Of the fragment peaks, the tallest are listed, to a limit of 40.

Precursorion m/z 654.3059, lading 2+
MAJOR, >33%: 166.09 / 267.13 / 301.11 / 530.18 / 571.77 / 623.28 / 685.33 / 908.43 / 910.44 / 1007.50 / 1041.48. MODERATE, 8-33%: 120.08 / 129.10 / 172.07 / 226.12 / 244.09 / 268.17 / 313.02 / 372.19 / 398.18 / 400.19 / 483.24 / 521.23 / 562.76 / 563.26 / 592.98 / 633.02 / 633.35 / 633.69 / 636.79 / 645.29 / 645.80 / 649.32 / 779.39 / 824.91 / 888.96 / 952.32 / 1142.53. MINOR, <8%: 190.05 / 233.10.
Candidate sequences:
1) GNQ[Deamidated]VERPQMTF, probability 65%
2) GN[Deamidated]QVERPQMTF, probability 30%
The doubt is over which residue is modified.
Observed mass: 1306.597 Da
Assignments, taking the likeliest candidate:
| m/z | ion |
|---|---|
| 120.08 | imm. F |
| 166.09 | y_1 |
| 172.07 | b_2 |
| 226.12 | internal PQ |
| 233.10 | internal MT |
| 244.09 | internal NQ[Deamidated] |
| 267.13 | y_2 |
| 301.11 | b_3 |
| 372.19 | a_4 |
| 398.18 | y_3 |
| 400.19 | b_4 |
| 562.76 | b_10-H2O^2 |
| 563.26 | b_10-NH3^2 |
| 571.77 | b_10^2 |
| 623.28 | y_5 |
| 685.33 | b_6 |
| 779.39 | y_6 |
| 908.43 | y_7 |
| 910.44 | b_8 |
| 1007.50 | y_8 |
| 1041.48 | b_9 |
| 1142.53 | b_10 |

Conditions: Sample source (organism): Homo sapiens. Note that fragmentation was by HCD.